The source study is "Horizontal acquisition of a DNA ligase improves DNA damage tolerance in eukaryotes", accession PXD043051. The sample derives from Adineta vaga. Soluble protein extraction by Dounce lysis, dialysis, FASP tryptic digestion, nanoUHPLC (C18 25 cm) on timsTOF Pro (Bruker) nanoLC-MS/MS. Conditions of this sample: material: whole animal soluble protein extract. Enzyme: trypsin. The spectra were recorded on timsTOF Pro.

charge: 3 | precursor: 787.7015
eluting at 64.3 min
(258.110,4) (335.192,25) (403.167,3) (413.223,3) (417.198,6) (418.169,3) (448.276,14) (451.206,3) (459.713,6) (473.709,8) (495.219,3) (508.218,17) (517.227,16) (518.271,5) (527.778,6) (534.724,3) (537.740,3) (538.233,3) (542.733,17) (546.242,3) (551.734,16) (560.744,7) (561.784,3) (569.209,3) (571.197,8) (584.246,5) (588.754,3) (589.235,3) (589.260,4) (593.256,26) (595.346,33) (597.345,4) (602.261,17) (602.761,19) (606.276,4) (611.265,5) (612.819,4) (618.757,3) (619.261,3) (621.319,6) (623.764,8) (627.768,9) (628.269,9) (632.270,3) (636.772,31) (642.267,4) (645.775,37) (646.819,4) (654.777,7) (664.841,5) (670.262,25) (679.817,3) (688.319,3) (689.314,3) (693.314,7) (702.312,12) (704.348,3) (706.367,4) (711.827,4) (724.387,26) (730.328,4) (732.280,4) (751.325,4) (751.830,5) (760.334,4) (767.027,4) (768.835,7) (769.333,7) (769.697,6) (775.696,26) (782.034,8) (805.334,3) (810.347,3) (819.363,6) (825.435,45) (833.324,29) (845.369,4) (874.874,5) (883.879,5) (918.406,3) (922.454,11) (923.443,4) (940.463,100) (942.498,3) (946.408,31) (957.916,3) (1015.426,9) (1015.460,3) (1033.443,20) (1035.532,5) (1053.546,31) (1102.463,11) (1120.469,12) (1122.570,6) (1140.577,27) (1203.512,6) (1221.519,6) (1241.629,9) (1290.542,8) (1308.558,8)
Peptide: TDGC(cam)HVYLSSTSLDTEFITSK
Match probability: 60%
Competing matches: TDGC(cam)HVYLSTSSLDTEFITSK - 10%
Fragment matches (top candidate): 335.192 y3, 448.276 y4, 595.346 y5, 724.387 y6, 825.435 y7, 413.223 y7++, 940.463 y8, 1053.546 y9, 1140.577 y10, 1241.629 y11, 621.319 y11++, 664.841 y12++, 571.197 b5, 670.262 b6, 833.324 b7, 946.408 b8, 473.709 b8++, 1033.443 b9, 517.227 b9++, 1120.469 b10, 560.744 b10++, 1221.519 b11, 611.265 b11++, 1308.558 b12, 654.777 b12++, 768.835 b14++, 819.363 b15++, 883.879 b16++, 922.454 y8-H2O, 923.443 y8-NH3, 1035.532 y9-H2O, 518.271 y9-H2O++, 1122.570 y10-H2O, 561.784 y10-H2O++, 1015.426 b9-H2O, 508.218 b9-H2O++, 1102.463 b10-H2O, 551.734 b10-H2O++, 1203.512 b11-H2O, 602.261 b11-H2O++, 1290.542 b12-H2O, 645.775 b12-H2O++, 702.312 b13-H2O++, 810.347 b15-H2O++, 874.874 b16-H2O++, 642.267 a6, 805.334 a7, 782.034 precursor-NH3+++, 417.198 internal TSLD, 602.761 b11-H2O++ 13C, 769.333 b14++ 13C